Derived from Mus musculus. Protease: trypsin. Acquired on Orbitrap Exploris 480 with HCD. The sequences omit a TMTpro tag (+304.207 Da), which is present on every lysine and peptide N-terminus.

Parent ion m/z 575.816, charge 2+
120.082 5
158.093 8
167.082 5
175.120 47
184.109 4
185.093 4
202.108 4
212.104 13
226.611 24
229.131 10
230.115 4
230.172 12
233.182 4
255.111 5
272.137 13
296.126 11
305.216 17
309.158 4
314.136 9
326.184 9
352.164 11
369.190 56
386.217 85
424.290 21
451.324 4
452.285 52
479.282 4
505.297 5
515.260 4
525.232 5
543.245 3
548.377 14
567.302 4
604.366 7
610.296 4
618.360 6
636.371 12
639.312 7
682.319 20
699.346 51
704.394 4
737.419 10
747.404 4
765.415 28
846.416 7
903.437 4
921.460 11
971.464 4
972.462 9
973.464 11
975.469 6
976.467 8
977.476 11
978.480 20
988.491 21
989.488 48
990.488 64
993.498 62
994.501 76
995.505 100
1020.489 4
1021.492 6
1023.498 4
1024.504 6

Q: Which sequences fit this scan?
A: {"FPSEPNR": 0.90}

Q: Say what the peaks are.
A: F immonium at 120.082; y1-17 at 158.093; y1 at 175.120; y2-17 at 272.137; int PSE-18 at 296.126; whole tag at 305.216; int PSE at 314.136; y3-17 at 369.190; y3 at 386.217; a1 at 424.290; b1 at 452.285; y4 at 515.260; int PSEPN at 525.232; precursor-17(2+) at 567.302; b3-18 at 618.360; b3 at 636.371; y6-17 at 682.319; y6 at 699.346; a4 at 737.419; b4-18 at 747.404; b4 at 765.415

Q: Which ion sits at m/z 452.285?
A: m/z 452.285 is identified as b1, representing the first residue (F), charge 1+.